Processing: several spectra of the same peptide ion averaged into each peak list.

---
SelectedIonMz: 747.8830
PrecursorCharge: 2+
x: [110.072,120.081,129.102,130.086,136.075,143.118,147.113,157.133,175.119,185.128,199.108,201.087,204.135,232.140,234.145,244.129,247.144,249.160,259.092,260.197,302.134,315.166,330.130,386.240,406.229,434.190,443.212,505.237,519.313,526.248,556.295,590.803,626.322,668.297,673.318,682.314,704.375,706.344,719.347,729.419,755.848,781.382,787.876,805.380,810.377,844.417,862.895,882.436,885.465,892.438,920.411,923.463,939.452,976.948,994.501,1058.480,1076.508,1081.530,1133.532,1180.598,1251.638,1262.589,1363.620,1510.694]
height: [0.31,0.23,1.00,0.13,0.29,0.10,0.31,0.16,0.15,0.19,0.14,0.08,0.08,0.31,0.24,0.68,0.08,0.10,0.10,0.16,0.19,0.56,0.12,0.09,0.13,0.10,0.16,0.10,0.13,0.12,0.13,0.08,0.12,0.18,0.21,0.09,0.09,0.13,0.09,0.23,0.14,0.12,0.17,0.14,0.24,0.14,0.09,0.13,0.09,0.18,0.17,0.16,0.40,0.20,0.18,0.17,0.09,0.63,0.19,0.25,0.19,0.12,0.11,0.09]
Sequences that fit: {"SGVAVSALHFYESK": "99%"}
Theoretical neutral mass: 1493.7514 Da; Share of listed intensity explained: 51%; Backbone bonds with an ion: 10 of 13; Protein: Redox-sensitive transcriptional activator SoxR (soxR, P0ACS2); Location: 21-34; Residues whose order the peaks leave open: S1-V3, Y11-E12
Matched peaks: y1-H2O (129.102), b3 (244.129), y9 (1081.530), b4 (315.166), imm. H (110.072), y1 (147.113), imm. Y (136.075), y10 (1180.598), y2 (234.145), y6 (810.377), imm. F (120.081), y5 (673.318), AL internal (185.128), y11 (1251.638), y8 (994.501), y7 (923.463), AL-CO internal (157.133), y1-NH3 (130.086), y4 (526.248), y11^2+ (626.322), y10^2+ (590.803)

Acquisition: Biological source: Escherichia coli. Note that fragmentation was by HCD.